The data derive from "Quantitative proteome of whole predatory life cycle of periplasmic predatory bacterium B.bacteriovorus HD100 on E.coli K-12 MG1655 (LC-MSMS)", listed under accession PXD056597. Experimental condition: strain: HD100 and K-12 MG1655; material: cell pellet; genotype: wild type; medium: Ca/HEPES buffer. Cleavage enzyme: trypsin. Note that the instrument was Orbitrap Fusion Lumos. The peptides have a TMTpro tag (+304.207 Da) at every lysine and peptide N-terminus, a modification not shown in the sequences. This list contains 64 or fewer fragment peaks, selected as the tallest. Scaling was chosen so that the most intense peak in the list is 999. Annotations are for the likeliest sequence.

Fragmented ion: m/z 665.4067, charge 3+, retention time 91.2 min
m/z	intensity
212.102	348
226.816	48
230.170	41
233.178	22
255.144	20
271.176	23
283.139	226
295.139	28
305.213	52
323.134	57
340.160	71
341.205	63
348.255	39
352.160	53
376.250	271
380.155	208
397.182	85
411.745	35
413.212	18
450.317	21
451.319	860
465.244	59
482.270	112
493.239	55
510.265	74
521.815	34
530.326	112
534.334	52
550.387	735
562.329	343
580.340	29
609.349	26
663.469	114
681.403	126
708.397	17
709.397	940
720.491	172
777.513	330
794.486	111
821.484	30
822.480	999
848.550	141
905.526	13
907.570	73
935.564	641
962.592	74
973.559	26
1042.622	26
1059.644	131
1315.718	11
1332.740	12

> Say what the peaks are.
| m/z | ion |
|---|---|
| 451.319 | y1 +K |
| 550.387 | y2 +V |
| 663.469 | y3 +L |
| 720.491 | y4 +G |
| 777.513 | y5 +G |
| 848.550 | y6 +A |
| 962.592 | y7 +N |
| 1059.644 | y8 +P |
| 530.326 | y8++ |
| 376.250 | b1 +A |
| 562.329 | b2 +W |
| 709.397 | b3 +F |
| 822.480 | b4 +L |
| 935.564 | b5 +L |
| 1042.622 | y8-NH3 |
| 521.815 | y8-NH3++ |
| 348.255 | a1 |
| 534.334 | a2 |
| 681.403 | a3 |
| 794.486 | a4 |
| 907.570 | a5 |
| 212.102 | int(PN) |
| 283.139 | int(PNA) |
| 340.160 | int(PNAG) |
| 397.182 | int(PNAGG) |
| 510.265 | int(PNAGGL) |
| 305.213 | cleaved tag |

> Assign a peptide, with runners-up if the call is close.
AWFLLPNAGGLVK
Conf.: high, 99%
Next best: nothing close

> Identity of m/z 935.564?
m/z 935.564 corresponds to b5, i.e. the first 5 residues (AWFLL), charge 1+.

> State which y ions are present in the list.
y1, y2, y3, y4, y5, y6, y7 and y8.

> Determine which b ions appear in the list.
b1, b2, b3, b4 and b5.